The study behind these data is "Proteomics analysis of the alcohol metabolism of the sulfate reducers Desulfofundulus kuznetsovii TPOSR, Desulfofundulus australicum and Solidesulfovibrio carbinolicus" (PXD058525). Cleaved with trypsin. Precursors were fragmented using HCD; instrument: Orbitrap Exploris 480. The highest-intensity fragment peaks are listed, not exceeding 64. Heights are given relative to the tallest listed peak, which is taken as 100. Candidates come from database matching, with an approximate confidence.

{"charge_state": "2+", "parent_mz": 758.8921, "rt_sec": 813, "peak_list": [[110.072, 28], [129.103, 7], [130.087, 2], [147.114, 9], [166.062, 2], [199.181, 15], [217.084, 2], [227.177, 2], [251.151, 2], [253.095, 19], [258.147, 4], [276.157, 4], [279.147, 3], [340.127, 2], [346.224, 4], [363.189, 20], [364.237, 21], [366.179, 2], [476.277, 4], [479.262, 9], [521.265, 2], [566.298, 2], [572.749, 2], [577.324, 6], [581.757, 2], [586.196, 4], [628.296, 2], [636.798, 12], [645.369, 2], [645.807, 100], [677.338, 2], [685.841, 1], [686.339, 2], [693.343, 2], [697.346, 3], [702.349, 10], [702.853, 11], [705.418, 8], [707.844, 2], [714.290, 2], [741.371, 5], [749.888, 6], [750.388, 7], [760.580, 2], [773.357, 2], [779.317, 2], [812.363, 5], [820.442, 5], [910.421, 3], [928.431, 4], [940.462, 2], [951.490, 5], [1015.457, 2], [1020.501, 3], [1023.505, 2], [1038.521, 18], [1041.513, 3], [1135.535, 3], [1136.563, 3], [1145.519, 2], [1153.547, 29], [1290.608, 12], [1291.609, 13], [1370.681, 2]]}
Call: LIHDSMDKTISEK (high, 99%)
Modified residues: none; Intensity explained: 90%; Bond coverage: 12 of 12; From protein: isocitrate dehydrogenase (NADP(+)) (C3Y92_12950, A0A4P6HM41); Protein positions: 342-354; Neutral mass: 1515.770 Da; Residues whose order the peaks leave open: none
Marked peaks: 110.072 is imm(H), 129.103 is y1-H2O+, 130.087 is y1-NH3+, 147.114 is y1+, 199.181 is a2+, 217.084 is internal-SE, 227.177 is b2+, 251.151 is internal-IH, 253.095 is internal-HD, 258.147 is y2-H2O+, 276.157 is y2+, 340.127 is internal-HDS, 346.224 is b3-H2O+, 363.189 is y3+, 364.237 is b3+, 366.179 is internal-IHD, 476.277 is y4+, 479.262 is b4+, 521.265 is b9++, 566.298 is b5+, 577.324 is y5+, 636.798 is y11-H2O++, 645.807 is y11++, 685.841 is b12++, 686.339 is b12++ isotope, 693.343 is y12-H2O++, 697.346 is b6+, 702.349 is y12++, 702.853 is y12++ isotope, 705.418 is y6+, 749.888 is prec-H2O++, 750.388 is prec-NH3++, 812.363 is b7+, 820.442 is y7+, 940.462 is b8+, 951.490 is y8+, 1020.501 is y9-H2O+, 1023.505 is b9-H2O+, 1038.521 is y9+, 1041.513 is b9+, 1135.535 is y10-H2O+, 1153.547 is y10+, 1290.608 is y11+, 1291.609 is y11+ isotope, 1370.681 is b12+